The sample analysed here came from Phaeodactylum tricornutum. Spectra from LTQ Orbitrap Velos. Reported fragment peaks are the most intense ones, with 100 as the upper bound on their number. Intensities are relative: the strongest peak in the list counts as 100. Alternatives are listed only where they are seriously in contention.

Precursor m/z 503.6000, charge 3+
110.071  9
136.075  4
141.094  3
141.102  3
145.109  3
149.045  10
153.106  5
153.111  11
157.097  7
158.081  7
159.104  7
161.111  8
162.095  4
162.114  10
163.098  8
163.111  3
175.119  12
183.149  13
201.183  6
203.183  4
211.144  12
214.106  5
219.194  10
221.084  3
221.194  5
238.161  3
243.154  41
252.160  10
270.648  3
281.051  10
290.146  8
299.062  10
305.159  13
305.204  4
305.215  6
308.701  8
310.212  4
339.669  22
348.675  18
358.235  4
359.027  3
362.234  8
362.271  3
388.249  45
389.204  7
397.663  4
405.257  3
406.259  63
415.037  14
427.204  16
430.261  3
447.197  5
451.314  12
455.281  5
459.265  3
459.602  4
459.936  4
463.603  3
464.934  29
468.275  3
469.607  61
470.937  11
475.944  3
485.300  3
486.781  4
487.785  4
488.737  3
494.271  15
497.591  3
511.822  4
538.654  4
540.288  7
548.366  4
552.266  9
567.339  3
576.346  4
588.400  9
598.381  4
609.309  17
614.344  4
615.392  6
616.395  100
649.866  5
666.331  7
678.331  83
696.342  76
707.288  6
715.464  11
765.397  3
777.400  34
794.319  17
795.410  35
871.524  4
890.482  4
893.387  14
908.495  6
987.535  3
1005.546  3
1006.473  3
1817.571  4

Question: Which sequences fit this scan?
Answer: (itraq8)-TPLVSS(ph)LHDR
Conf.: very high, 99%
Competing matches: none in contention

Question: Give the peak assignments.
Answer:
175.119,y1
290.146,y2
427.204,y3
214.106,y3^2+
540.288,y4
270.648,y4^2+
707.288,y5
794.319,y6
397.663,y6^2+
893.387,y7
447.197,y7^2+
1006.473,y8
552.266,y9^2+
406.259,b1
616.395,b3
715.464,b4
609.309,y5-98
305.159,y5-98^2+
696.342,y6-98
348.675,y6-98^2+
795.410,y7-98
908.495,y8-98
1005.546,y9-98
485.300,b2-18
598.381,b3-18
871.524,b6-98
588.400,a3
470.937,p-98^3+
497.591,p-18^3+
183.149,PL-28 internal
211.144,PL internal
310.212,PLV internal
110.071,immonium H
305.215,intact tag

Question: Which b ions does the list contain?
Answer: b1, b3 and b4.